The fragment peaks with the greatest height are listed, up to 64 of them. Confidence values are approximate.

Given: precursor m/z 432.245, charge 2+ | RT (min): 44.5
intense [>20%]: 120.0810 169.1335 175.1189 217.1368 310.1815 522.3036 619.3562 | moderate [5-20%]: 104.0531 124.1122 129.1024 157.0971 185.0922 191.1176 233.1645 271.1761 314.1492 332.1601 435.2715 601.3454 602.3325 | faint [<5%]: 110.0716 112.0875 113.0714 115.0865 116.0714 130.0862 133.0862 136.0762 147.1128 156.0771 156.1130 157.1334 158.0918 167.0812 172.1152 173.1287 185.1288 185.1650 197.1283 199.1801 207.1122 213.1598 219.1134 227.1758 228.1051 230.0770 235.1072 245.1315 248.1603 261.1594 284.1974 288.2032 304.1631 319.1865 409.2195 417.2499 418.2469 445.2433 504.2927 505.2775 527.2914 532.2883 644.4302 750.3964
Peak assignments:
175.1189 → y1 +R
288.2032 → y2 +I
435.2715 → y3 +F
522.3036 → y4 +S
619.3562 → y5 +P
310.1815 → y5++
750.3964 → y6 +M
245.1315 → b2 +LM
158.0918 → y1-NH3
271.1761 → y2-NH3
418.2469 → y3-NH3
504.2927 → y4-H2O
505.2775 → y4-NH3
601.3454 → y5-H2O
602.3325 → y5-NH3
217.1368 → a2
157.0971 → int. PS-CO
167.0812 → int. PS-H2O
185.0922 → int. PS
207.1122 → int. SF-CO
233.1645 → int. FI-CO
235.1072 → int. SF
261.1594 → int. FI
314.1492 → int. PSF-H2O
332.1601 → int. PSF
445.2433 → int. PSFI
104.0531 → M immonium
112.0875 → R-NH3 immonium
120.0810 → F immonium
Match: LMPSFIR
Match probability: 99%
Other contenders: none close
PTMs: none | Calculated monoisotopic mass: 862.4735 Da | Backbone bonds with an ion: 6 of 6 | Source protein: Eukaryotic translation initiation factor 4G1, isoform B (eIF4G1, A8DZ29) | Taxon: Drosophila melanogaster | Cleavage: one end was not made by the enzyme | Residues the ladder does not order: none

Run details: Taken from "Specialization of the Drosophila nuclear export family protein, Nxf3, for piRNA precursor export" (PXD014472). Species: Drosophila melanogaster. The sample: strain: w1118; material: ovary; genotype: wild type (control); time: 3-5 days old; treatment: Nxf3 immunoprecipitation; extract: anti-Nxf3 immunoprecipitate, on-bead trypsin digest. Protease used: trypsin. Recorded with HCD fragmentation (instrument: Q Exactive HF).